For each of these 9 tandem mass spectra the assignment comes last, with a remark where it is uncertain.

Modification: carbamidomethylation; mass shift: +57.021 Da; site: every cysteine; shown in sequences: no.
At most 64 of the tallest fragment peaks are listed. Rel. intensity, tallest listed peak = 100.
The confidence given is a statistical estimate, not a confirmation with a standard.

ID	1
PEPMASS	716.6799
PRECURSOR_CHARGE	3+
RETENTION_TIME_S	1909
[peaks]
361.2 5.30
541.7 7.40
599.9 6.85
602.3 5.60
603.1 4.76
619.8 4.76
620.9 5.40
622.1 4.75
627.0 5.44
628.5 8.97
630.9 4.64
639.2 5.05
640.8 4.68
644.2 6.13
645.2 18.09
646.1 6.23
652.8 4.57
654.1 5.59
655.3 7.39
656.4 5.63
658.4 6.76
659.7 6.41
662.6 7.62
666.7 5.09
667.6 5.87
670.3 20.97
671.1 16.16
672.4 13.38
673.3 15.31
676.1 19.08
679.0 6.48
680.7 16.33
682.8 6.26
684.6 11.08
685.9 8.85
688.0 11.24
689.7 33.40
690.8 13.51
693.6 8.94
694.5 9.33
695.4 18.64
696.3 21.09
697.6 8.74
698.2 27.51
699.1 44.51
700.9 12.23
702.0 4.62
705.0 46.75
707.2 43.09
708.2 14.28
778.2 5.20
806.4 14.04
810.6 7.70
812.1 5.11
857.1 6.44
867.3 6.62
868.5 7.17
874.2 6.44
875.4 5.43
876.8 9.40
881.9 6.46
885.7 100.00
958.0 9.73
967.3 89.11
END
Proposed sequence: NTYGTGCFLLM(+15.99)NTGKEAVR (98%)
Ions assigned:
* 361.2 = b3-H2O
* 602.3 = y5
* 645.2 = y17+++
* 685.9 = b12-H2O++
* 698.2 = y12++
* 806.4 = y14++
* 857.1 = y15++
* 885.7 = y16++
* 958.0 = y17-H2O++
* 967.3 = y17++

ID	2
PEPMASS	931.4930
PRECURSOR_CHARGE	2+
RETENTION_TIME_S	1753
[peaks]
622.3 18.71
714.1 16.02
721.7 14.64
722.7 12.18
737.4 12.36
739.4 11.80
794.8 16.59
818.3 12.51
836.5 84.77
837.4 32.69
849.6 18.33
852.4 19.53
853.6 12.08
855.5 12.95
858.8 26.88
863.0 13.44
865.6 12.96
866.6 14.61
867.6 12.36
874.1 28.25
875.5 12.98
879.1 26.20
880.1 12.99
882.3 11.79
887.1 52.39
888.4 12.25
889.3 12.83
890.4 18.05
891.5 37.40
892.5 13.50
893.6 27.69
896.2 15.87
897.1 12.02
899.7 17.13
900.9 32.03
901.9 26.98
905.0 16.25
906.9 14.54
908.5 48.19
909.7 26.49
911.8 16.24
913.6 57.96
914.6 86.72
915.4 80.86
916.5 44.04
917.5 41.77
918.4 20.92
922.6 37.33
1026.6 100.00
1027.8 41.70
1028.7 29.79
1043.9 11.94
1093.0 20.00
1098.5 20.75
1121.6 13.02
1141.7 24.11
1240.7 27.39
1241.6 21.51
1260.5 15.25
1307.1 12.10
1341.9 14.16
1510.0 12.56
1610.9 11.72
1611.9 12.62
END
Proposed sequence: HNTGLVVDPYFSGTKVK (90%)
Ions assigned:
* 622.3 = b6
* 721.7 = b7
* 836.5 = b8
* 837.4 = b8 iso1
* 922.6 = prec-H2O++
* 1026.6 = y9
* 1027.8 = y9 iso1
* 1141.7 = y10
* 1240.7 = y11
* 1241.6 = y11 iso1
* 1510.0 = y14
* 1610.9 = y15
* 1611.9 = y15 iso1

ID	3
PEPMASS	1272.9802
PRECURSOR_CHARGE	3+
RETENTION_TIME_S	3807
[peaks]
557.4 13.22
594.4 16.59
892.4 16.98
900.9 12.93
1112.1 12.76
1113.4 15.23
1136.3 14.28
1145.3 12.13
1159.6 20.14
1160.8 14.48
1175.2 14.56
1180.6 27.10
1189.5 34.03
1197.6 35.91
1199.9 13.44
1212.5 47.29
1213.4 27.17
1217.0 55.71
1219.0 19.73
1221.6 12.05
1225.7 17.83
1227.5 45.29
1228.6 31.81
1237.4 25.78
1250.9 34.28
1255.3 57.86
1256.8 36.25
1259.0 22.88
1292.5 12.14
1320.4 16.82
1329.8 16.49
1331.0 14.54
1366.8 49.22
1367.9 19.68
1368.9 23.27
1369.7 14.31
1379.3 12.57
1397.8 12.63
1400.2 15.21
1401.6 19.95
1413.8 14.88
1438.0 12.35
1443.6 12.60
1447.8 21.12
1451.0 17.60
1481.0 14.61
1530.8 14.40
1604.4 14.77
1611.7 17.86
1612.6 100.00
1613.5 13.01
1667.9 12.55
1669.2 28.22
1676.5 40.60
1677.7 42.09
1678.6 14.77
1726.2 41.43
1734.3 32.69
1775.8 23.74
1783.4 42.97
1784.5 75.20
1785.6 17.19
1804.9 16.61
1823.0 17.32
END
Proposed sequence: HLVDEPQNLIKQNCDQFEKLGEYGFQNALIVR isolated at M+1 (90%)
Ions assigned:
* 594.4 = b5
* 1159.6 = b10
* 1180.6 = y10
* 1189.5 = y30+++
* 1225.7 = b20++
* 1320.4 = y22-H2O++
* 1366.8 = y12
* 1367.9 = y12 iso1
* 1397.8 = b12-H2O
* 1400.2 = b23++
* 1611.7 = y27++
* 1676.5 = y28++
* 1734.3 = y29++
* 1783.4 = y30++
* 1804.9 = b15

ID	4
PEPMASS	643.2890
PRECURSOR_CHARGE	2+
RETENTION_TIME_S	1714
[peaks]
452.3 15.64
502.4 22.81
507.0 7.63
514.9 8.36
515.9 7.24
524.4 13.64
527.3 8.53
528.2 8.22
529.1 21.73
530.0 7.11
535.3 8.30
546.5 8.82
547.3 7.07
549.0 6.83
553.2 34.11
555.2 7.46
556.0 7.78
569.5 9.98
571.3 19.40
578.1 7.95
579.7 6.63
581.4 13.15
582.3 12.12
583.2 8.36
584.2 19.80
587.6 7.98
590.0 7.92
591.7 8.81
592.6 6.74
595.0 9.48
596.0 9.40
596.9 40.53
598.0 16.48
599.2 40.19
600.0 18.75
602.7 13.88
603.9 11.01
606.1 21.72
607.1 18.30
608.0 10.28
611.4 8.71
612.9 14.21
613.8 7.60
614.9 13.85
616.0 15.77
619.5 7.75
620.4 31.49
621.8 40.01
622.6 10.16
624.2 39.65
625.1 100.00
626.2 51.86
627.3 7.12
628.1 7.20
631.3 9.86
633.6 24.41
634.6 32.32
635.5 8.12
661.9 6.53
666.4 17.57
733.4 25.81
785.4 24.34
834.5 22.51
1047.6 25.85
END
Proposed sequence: (-17.03)-QTEDYITGRYG (99%)
Ions assigned:
* 452.3 = y4
* 535.3 = y5-H2O
* 553.2 = y5
* 620.4 = b5
* 634.6 = prec-H2O++
* 666.4 = y6
* 733.4 = b6
* 834.5 = b7
* 1047.6 = b9

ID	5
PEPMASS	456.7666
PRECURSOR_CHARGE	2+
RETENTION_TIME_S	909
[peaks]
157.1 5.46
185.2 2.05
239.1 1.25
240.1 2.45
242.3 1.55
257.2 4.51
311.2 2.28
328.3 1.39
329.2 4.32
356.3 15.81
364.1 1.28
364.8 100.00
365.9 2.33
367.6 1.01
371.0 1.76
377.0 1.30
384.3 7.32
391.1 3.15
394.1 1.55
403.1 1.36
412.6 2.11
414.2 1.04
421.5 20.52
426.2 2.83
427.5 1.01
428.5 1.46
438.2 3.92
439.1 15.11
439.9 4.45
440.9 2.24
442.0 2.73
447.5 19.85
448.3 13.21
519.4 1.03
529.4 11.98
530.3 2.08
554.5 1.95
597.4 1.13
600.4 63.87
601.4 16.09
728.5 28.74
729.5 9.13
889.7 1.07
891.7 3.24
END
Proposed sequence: ASPQQILR (90%)
Ions assigned:
* 157.1 = y1-H2O
* 329.2 = y5++
* 356.3 = a4
* 421.5 = y7++
* 447.5 = prec-H2O++
* 529.4 = y4
* 530.3 = y4 iso1

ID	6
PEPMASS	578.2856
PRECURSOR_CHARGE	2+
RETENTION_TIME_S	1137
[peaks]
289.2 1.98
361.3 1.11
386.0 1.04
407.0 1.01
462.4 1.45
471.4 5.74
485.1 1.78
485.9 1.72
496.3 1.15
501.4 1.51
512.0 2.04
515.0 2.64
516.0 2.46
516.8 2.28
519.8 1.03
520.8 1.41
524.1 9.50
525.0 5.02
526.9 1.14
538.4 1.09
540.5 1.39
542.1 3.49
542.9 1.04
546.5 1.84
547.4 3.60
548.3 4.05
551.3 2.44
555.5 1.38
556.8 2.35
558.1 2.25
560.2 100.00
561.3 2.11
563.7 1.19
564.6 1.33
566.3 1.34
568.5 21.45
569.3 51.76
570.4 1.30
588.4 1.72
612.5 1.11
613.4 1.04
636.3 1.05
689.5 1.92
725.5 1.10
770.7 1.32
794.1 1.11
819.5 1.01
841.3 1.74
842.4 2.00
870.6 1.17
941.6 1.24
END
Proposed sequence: AIEDLAGSDHK (40%)
Ions assigned:
* 524.1 = b5-H2O
* 542.1 = b5
* 569.3 = prec-H2O++
* 842.4 = y8

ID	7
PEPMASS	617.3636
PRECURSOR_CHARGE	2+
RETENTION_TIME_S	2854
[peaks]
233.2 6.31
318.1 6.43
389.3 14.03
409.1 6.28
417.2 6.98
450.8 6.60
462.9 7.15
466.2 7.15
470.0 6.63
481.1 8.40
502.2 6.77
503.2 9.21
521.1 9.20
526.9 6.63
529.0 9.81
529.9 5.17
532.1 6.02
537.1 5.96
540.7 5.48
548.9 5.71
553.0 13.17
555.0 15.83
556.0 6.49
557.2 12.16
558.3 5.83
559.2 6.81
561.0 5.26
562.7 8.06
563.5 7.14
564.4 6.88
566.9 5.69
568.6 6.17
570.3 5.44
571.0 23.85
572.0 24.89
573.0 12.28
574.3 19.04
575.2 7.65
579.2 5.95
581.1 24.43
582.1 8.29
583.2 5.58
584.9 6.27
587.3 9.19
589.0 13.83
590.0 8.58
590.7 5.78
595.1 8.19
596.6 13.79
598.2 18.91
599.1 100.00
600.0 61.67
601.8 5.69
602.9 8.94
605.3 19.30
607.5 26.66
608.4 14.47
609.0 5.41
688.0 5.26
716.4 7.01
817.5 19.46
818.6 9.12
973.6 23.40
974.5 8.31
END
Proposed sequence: LFGVTSLDIIR (80%)
Ions assigned:
* 233.2 = a2
* 318.1 = b3
* 389.3 = a4
* 417.2 = b4
* 561.0 = y10++
* 587.3 = b6-H2O
* 605.3 = b6
* 716.4 = y6
* 817.5 = y7
* 818.6 = y7 iso1
* 973.6 = y9
* 974.5 = y9 iso1

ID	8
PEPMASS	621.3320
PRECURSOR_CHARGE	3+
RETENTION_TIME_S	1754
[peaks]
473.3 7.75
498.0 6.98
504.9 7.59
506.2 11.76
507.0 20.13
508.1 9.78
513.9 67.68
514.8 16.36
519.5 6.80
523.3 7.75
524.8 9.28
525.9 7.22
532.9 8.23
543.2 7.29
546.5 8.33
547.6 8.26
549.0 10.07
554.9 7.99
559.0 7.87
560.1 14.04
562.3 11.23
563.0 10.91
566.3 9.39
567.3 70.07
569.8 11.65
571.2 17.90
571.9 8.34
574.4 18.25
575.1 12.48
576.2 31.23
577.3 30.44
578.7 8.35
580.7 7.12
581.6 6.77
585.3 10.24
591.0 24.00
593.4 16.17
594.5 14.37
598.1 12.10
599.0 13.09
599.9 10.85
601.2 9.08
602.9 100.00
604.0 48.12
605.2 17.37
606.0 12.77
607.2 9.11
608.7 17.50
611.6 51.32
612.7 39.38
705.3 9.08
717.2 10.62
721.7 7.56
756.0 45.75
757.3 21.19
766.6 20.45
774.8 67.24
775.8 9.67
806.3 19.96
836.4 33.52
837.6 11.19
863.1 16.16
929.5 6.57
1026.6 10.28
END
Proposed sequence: HNTGLVVDPYFSGTKVK (90%)
Ions assigned:
* 504.9 = y9-H2O++
* 513.9 = y9++
* 523.3 = b5
* 549.0 = b10++
* 766.6 = y7
* 836.4 = b8
* 837.6 = b8 iso1
* 863.1 = y16++
* 929.5 = y8
* 1026.6 = y9

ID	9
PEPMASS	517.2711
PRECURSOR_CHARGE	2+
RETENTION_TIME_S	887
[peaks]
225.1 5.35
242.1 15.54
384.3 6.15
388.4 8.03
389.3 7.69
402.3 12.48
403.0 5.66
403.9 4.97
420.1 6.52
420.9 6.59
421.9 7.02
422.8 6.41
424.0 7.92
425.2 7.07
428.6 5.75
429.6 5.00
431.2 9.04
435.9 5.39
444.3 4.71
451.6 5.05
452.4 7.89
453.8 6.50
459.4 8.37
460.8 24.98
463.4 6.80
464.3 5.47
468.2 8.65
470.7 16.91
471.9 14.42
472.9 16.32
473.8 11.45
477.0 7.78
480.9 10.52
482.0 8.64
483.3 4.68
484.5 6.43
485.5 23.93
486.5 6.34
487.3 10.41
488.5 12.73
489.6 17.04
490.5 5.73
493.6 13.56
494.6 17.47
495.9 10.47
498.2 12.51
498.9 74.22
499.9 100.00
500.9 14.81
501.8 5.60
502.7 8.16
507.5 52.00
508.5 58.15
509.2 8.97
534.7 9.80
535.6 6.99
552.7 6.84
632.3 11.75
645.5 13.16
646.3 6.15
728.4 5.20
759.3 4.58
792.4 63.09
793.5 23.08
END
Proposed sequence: LQM(+15.99)QELQK (65%)
Ions assigned:
* 225.1 = b2-NH3
* 242.1 = b2
* 388.4 = y3
* 460.8 = y7++
* 508.5 = prec-H2O++
* 645.5 = y5
* 759.3 = b6
* 792.4 = y6
* 793.5 = y6 iso1

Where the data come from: The digest was prepared with trypsin. Instrument: LTQ Orbitrap Elite (fragmentation by CID). The fragment scans are low resolution (about ±0.5 m/z).